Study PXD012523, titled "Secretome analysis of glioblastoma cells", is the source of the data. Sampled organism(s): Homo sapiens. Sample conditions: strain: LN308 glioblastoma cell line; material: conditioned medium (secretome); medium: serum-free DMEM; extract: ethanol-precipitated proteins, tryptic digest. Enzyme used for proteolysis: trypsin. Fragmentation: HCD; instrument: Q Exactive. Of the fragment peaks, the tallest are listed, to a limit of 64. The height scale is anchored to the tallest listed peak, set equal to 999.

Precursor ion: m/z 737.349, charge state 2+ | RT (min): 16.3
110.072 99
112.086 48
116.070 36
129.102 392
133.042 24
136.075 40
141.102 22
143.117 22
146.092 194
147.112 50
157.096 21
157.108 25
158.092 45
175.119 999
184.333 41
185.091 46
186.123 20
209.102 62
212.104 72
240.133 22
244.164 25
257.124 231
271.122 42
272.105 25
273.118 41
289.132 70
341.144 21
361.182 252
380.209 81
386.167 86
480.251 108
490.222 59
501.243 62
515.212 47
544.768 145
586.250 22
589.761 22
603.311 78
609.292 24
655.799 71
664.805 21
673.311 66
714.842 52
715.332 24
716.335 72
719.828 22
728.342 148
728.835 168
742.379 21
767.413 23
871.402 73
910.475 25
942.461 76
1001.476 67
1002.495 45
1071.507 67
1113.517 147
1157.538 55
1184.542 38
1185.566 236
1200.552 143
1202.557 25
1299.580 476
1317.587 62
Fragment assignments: {"imm. R-NH3": 112.09, "y_1-H2O": 157.11, "y_1-NH3": 158.09, "y_1": 175.12, "b_2": 257.12, "y_2-NH3": 273.12, "y_3": 361.18, "y_6^2": 380.21, "b_3": 386.17, "y_8^2": 480.25, "y_4": 490.22, "b_4": 515.21, "y_9^2": 544.77, "b_5": 586.25, "y_5": 603.31, "y_10^2": 609.29, "y_11-NH3^2": 664.81, "y_11^2": 673.31, "p-H2O^2": 728.34, "p-NH3^2": 728.84, "y_6-NH3": 742.38, "b_7": 871.40, "y_8-NH3": 942.46, "y_9-NH3": 1071.51, "b_9": 1113.52, "b_10": 1184.54, "y_10-NH3": 1200.55, "b_11": 1299.58}
Possible sequences: {"(+57.02)-AQEEAERLEADR": 0.90}
Theoretical neutral mass: 1472.6855 Da
Explained intensity: 63%
Cleavages seen: 11 of 11
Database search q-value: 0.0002
From protein: Ezrin (EZR, P15311)
Residues: 382-393
Protein's organism: Homo sapiens
Measured neutral mass: 1472.683 Da